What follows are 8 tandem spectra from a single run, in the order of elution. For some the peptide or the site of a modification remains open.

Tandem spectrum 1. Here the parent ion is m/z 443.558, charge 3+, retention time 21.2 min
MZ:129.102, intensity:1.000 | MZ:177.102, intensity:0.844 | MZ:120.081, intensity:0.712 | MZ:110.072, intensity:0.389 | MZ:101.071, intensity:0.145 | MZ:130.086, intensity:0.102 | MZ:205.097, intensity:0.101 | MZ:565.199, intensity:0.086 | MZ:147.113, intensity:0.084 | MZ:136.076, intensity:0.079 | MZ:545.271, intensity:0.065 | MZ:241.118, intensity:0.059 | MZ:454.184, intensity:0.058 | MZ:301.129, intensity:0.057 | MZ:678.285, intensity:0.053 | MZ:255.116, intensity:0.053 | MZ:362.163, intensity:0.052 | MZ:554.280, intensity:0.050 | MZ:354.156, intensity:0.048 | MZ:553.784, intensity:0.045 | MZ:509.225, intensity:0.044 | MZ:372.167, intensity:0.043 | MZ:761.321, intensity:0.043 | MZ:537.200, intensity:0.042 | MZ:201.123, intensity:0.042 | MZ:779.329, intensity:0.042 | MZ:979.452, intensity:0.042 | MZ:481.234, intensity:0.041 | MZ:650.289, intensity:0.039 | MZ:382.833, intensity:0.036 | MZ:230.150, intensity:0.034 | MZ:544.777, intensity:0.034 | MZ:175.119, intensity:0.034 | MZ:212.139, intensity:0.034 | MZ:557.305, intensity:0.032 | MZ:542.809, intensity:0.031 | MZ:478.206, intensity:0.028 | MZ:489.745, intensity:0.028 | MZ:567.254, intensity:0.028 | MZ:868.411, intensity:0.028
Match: none found

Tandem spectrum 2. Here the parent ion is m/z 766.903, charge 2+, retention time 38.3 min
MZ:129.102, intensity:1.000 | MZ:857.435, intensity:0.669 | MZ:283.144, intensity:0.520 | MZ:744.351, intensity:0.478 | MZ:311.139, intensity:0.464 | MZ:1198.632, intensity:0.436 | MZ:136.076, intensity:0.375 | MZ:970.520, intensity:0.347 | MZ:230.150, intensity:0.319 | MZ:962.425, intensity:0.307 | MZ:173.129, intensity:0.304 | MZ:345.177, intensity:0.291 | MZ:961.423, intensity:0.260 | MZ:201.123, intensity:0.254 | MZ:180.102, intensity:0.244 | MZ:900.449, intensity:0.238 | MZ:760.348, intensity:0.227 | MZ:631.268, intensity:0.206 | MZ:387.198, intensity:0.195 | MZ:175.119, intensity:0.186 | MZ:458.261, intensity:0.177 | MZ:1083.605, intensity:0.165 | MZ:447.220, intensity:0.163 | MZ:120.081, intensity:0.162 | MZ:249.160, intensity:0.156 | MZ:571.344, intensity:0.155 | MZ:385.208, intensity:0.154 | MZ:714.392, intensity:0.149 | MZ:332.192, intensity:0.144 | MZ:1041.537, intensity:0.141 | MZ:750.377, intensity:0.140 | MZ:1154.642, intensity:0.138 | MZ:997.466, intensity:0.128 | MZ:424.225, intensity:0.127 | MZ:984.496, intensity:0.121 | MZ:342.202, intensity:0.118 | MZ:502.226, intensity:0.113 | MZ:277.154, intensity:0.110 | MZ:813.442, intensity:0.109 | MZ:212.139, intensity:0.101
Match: no confident match

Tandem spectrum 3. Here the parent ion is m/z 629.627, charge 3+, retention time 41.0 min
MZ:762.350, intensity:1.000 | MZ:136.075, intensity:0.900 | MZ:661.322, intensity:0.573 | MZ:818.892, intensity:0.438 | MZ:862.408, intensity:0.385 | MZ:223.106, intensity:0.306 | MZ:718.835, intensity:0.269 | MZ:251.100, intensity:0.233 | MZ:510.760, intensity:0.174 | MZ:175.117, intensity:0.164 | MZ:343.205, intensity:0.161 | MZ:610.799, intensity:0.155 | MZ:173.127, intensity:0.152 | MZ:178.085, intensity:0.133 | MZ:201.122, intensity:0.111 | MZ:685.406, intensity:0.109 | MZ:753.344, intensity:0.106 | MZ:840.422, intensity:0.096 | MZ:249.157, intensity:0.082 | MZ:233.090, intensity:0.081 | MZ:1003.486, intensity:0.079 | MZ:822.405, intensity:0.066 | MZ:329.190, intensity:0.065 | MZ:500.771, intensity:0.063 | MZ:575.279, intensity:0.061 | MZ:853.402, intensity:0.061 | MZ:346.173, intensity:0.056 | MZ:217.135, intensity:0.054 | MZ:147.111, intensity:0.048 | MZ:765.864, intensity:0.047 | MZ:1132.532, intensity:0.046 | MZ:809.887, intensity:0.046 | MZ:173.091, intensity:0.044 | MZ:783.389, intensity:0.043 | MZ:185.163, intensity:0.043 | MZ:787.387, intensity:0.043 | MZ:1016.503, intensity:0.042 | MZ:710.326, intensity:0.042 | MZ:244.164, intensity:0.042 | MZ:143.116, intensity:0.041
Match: unidentified

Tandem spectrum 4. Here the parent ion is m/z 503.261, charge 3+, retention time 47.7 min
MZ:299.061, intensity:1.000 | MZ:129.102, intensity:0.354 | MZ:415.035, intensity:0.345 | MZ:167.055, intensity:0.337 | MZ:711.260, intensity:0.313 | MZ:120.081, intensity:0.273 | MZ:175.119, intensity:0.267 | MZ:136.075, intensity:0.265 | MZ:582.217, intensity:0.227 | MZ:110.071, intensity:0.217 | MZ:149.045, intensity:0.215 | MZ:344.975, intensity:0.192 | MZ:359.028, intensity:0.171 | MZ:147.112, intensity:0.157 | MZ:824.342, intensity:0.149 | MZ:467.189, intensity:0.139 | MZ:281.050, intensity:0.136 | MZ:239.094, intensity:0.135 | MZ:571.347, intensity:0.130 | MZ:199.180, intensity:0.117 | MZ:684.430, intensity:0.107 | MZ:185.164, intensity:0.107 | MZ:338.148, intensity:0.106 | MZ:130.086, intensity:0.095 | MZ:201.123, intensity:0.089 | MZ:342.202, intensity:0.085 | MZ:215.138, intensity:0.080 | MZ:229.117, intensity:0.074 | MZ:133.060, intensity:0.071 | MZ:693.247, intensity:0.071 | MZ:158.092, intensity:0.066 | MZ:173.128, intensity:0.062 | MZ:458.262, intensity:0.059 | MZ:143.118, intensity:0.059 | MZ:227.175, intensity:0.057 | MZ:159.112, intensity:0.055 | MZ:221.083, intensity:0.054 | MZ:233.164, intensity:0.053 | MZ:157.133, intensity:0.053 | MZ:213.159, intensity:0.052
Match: no reliable match

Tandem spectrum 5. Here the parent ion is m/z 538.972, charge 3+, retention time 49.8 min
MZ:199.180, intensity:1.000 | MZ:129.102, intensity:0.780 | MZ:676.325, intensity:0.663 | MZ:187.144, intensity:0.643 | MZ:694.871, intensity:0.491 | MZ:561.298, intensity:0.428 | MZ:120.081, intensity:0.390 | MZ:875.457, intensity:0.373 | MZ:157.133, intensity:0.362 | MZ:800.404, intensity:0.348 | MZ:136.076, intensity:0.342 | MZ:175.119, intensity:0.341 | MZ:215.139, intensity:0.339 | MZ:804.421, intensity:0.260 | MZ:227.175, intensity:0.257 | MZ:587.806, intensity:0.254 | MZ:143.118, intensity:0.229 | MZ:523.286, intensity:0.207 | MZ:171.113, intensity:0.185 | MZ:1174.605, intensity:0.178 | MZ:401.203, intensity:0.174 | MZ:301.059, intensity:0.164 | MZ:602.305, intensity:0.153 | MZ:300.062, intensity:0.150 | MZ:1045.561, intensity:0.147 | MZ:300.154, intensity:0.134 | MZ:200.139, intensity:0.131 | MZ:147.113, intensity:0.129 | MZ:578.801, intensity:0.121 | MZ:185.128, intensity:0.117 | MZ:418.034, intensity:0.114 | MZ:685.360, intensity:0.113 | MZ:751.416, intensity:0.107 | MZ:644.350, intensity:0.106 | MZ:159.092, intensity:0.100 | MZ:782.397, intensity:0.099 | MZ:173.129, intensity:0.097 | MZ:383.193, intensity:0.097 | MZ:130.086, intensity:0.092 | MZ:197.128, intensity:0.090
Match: INPILYGGAQERKR
P(correct): 40%
Competing matches: IREVVDIDAITDKK (confidence 10%); none of these (confidence 50%)
Ions assigned under the best match:
MZ:199.180, intensity:1.000, assignment:? | MZ:129.102, intensity:0.780, assignment:? | MZ:676.325, intensity:0.663, assignment:? | MZ:187.144, intensity:0.643, assignment:? | MZ:694.871, intensity:0.491, assignment:? | MZ:561.298, intensity:0.428, assignment:? | MZ:120.081, intensity:0.390, assignment:? | MZ:875.457, intensity:0.373, assignment:? | MZ:157.133, intensity:0.362, assignment:? | MZ:800.404, intensity:0.348, assignment:? | MZ:136.076, intensity:0.342, assignment:imm Y | MZ:175.119, intensity:0.341, assignment:y1 | MZ:215.139, intensity:0.339, assignment:? | MZ:804.421, intensity:0.260, assignment:? | MZ:227.175, intensity:0.257, assignment:? | MZ:587.806, intensity:0.254, assignment:? | MZ:143.118, intensity:0.229, assignment:? | MZ:523.286, intensity:0.207, assignment:? | MZ:171.113, intensity:0.185, assignment:? | MZ:1174.605, intensity:0.178, assignment:? | MZ:401.203, intensity:0.174, assignment:? | MZ:301.059, intensity:0.164, assignment:? | MZ:602.305, intensity:0.153, assignment:? | MZ:300.062, intensity:0.150, assignment:? | MZ:1045.561, intensity:0.147, assignment:? | MZ:300.154, intensity:0.134, assignment:? | MZ:200.139, intensity:0.131, assignment:a2 | MZ:147.113, intensity:0.129, assignment:? | MZ:578.801, intensity:0.121, assignment:? | MZ:185.128, intensity:0.117, assignment:? | MZ:418.034, intensity:0.114, assignment:? | MZ:685.360, intensity:0.113, assignment:? | MZ:751.416, intensity:0.107, assignment:y13++ | MZ:644.350, intensity:0.106, assignment:? | MZ:159.092, intensity:0.100, assignment:? | MZ:782.397, intensity:0.099, assignment:? | MZ:173.129, intensity:0.097, assignment:? | MZ:383.193, intensity:0.097, assignment:? | MZ:130.086, intensity:0.092, assignment:? | MZ:197.128, intensity:0.090, assignment:?

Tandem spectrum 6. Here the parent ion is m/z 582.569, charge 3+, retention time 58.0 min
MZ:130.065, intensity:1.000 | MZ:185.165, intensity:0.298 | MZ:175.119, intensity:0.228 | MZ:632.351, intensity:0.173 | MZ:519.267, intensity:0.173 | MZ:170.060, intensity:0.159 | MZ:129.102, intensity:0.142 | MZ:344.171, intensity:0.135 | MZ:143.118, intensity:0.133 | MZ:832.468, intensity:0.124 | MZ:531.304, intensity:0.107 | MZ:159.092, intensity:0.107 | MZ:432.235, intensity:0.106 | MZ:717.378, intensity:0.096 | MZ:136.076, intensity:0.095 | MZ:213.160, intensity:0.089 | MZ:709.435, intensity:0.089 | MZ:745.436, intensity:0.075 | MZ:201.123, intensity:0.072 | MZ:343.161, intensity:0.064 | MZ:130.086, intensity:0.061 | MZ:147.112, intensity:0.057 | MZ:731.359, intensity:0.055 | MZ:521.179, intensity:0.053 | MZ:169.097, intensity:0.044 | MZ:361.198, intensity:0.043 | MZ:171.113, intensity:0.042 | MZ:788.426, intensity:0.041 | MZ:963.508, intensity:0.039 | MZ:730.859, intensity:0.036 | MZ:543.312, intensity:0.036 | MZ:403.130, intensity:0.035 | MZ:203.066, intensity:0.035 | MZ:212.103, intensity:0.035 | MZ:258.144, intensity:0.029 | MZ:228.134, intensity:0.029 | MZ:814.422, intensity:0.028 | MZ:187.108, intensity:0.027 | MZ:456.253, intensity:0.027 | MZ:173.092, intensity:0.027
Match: unassigned

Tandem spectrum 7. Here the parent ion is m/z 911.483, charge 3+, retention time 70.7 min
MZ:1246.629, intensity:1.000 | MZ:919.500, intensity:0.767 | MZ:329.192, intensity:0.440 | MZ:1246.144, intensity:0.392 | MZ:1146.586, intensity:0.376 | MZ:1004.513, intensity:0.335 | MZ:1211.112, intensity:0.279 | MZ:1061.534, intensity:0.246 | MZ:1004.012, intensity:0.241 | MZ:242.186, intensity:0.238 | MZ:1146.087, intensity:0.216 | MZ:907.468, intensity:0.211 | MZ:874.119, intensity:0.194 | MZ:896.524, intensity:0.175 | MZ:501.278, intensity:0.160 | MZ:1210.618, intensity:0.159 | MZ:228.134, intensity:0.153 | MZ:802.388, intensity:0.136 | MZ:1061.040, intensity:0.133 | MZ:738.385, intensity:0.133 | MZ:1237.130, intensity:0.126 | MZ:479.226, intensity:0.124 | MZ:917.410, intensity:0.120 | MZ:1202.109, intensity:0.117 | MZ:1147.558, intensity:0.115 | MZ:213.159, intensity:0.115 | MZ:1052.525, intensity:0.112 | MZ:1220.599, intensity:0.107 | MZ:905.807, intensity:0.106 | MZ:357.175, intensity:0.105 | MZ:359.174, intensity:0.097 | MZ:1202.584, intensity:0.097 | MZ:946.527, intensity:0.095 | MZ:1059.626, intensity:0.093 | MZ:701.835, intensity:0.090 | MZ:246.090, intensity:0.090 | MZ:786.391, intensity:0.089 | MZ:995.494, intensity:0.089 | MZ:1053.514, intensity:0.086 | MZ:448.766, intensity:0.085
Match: unknown

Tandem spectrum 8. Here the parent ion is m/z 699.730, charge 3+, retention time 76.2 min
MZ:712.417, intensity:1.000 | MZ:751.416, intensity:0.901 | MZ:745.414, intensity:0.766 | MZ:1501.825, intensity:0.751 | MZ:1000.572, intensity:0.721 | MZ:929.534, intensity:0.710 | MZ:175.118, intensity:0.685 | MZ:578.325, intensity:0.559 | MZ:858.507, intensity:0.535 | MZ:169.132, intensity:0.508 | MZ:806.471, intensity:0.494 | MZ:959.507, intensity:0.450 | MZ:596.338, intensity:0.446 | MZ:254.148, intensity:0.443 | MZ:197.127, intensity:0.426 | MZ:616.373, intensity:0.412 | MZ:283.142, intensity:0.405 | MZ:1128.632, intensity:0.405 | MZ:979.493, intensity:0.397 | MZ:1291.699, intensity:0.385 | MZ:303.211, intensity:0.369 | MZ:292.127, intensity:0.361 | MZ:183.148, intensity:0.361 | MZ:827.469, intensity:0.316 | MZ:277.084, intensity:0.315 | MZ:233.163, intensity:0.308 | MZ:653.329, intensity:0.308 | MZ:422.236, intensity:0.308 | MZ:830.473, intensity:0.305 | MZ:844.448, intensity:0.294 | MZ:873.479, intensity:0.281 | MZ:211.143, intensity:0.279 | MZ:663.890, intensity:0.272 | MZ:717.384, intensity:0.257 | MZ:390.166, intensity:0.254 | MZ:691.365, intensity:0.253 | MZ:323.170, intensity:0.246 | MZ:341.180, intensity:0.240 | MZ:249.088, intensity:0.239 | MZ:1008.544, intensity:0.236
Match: unidentified

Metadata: Derived from Moorella thermoacetica ATCC 39073. Recorded for this sample: strain: ATCC 39073; material: spores; treatment: sporulation at 55 °C; medium: meat liver agar; extract: total spore protein extract. The digesting enzyme was trypsin. Tandem mass spectra were obtained on Exactive Plus by means of HCD fragmentation.